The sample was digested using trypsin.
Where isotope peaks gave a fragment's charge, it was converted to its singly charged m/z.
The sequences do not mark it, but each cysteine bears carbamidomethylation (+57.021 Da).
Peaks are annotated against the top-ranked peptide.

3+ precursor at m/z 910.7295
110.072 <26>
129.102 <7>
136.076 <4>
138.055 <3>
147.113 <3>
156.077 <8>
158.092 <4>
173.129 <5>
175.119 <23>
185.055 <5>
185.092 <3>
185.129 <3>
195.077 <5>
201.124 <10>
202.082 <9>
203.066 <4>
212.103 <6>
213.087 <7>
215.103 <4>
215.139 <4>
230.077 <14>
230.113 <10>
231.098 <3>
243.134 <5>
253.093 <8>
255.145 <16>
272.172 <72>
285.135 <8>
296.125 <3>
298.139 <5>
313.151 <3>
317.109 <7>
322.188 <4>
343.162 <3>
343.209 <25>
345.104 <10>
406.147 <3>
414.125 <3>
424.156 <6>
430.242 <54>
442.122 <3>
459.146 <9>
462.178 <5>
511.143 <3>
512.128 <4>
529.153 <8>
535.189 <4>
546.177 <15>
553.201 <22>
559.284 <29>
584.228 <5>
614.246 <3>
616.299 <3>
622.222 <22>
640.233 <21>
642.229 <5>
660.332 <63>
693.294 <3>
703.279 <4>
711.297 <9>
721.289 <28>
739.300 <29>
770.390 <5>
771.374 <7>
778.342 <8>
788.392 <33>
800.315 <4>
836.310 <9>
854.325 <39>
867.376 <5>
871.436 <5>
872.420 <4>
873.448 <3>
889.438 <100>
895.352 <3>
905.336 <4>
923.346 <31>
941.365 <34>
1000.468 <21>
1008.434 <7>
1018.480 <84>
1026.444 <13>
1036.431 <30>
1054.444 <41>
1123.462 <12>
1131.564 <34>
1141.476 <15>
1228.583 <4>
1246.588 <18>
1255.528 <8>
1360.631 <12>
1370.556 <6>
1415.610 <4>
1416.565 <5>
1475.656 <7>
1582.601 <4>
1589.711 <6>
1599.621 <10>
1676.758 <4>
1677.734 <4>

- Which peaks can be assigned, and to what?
  imm. H = 110.072, y1-NH3 = 158.092, internal SL-CO = 173.129, y1 = 175.119, internal DS-H2O = 185.055, internal SL = 201.124, internal SN = 202.082, internal DS = 203.066, internal TQ-H2O = 212.103, internal ET-H2O = 213.087, internal VD = 215.103, internal LE-CO = 215.139, internal ND = 230.077, internal TQ = 230.113, internal ET = 231.098, internal LE = 243.134, b2 = 253.093, y2-NH3 = 255.145, y2 = 272.172, internal SND = 317.109, internal NDL = 343.162, y3 = 343.209, internal DND = 345.104, b4-H2O = 406.147, b4 = 424.156, y4 = 430.242, internal NDND = 459.146, b9-H2O 2+ = 462.178, b5-H2O = 535.189, b5 = 553.201, y5 = 559.284, b6-H2O = 622.222, b6 = 640.233, y6 = 660.332, b7-H2O = 721.289, b7 = 739.300, y7 = 788.392, b15 2+ = 800.315, b8-H2O = 836.310, b8 = 854.325, y8-H2O = 871.436, y8 = 889.438, b9-H2O = 923.346, b9 = 941.365, y9-H2O = 1000.468, y9 = 1018.480, a10 = 1026.444, b10-H2O = 1036.431, b10 = 1054.444, b11-H2O = 1123.462, y10 = 1131.564, b11 = 1141.476, y11-H2O = 1228.583, y11 = 1246.588, b12 = 1255.528, y12 = 1360.631, b13 = 1370.556, y13 = 1475.656, b15-NH3 = 1582.601, y14 = 1589.711, b15 = 1599.621

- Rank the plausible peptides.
  HN[Deamidated]GNESVDSLSNDNDLETQTESAPR, probability 95%

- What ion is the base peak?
  The m/z 889.438 peak is y8, meaning the last 8 residues (TQTESAPR), charge 1+.

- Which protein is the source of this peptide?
  PAS domain-containing serine/threonine-protein kinase (LOC118272309, A0A9R0EZK5, Spodoptera frugiperda), residues 666 to 690 (other genes whose proteins hold it: 1).

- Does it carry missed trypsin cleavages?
  Missed sites: 0.